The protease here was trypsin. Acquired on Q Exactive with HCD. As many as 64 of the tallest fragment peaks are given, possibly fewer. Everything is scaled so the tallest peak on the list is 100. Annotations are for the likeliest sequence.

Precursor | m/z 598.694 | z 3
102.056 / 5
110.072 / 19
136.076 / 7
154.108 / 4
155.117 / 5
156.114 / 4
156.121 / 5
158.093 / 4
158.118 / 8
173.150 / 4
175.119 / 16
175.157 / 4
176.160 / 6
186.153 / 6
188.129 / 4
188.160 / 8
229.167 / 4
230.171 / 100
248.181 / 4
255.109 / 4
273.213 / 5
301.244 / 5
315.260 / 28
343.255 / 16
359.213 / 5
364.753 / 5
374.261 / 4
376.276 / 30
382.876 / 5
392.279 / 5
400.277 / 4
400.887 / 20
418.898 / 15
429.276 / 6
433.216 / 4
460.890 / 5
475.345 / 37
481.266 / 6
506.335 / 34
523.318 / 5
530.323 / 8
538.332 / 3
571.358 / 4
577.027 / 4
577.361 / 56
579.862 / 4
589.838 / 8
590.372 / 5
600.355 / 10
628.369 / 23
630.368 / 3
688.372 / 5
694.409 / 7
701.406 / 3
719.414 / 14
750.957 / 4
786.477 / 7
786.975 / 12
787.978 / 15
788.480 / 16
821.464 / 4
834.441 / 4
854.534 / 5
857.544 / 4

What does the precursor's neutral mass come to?
1793.060 Da, i.e. (m/z − 1.00728) × 3.

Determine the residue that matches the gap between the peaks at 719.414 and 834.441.
The observed gap, 115.027, agrees with the residue mass of aspartate (D), 115.027.

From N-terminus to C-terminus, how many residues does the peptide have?
A total of 9 residues.

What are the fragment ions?
102.06: imm. E
230.17: tag ion
315.26: a1
343.26: b1
376.28: y1
475.35: y2
538.33: b5^2
577.36: parent-CH4SO^3
590.37: y3
701.41: y4-H2O
719.41: y4
834.44: y5

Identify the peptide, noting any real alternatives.
1) [TMT6plex]-IM[Oxidation]K[TMT6plex]LDEDVK[TMT6plex] (confidence 99%)

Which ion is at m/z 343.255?
The peak at m/z 343.255 is b1: the first residue (I), charge 1+.

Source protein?
Nuclear transcription factor Y subunit gamma (Nfyc, P70353), residues 51 to 59.